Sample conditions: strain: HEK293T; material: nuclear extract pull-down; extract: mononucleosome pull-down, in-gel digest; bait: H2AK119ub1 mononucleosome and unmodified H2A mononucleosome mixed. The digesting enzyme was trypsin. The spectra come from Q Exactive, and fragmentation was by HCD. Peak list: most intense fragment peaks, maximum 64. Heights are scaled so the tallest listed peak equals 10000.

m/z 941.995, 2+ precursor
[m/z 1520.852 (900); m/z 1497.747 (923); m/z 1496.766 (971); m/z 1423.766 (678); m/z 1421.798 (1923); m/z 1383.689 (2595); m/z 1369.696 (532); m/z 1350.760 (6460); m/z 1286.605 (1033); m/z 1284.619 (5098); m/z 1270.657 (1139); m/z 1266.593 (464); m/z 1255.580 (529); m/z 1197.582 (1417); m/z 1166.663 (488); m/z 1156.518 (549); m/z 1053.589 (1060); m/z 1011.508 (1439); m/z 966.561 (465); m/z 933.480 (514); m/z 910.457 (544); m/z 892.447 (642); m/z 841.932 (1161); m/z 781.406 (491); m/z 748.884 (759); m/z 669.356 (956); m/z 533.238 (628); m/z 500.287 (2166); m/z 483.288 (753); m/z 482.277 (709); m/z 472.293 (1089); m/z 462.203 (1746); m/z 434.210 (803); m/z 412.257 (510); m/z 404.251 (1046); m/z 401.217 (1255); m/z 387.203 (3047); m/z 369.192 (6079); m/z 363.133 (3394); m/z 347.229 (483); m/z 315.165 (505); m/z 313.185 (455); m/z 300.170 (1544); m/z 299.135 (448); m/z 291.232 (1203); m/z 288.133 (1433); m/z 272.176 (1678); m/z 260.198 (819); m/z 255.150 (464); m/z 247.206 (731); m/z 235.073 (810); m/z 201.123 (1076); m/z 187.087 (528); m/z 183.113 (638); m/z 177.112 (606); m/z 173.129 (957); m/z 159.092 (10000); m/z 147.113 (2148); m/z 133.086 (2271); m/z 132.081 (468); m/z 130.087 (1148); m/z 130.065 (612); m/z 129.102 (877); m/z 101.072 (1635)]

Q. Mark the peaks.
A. y3 (313.185); y4 (412.257); y5 (483.288); y7 (669.356); y10 (966.561); y11 (1053.589); y12 (1166.663); y14 (1350.760); y15 (1421.798); y16 (1520.852); b2 (235.073); b3 (363.133); b4 (462.203); b5 (533.238); b3-64 (299.135); b14-17 (1383.689); prec-17(2+) (933.480); internal SQV (315.165); imm. Q (101.072)

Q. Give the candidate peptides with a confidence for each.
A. M[Oxidation]SQVAPSLSALIGEAVGAR[Label:13C(6)15N(4)]
ID confidence: high
Could also be: n/a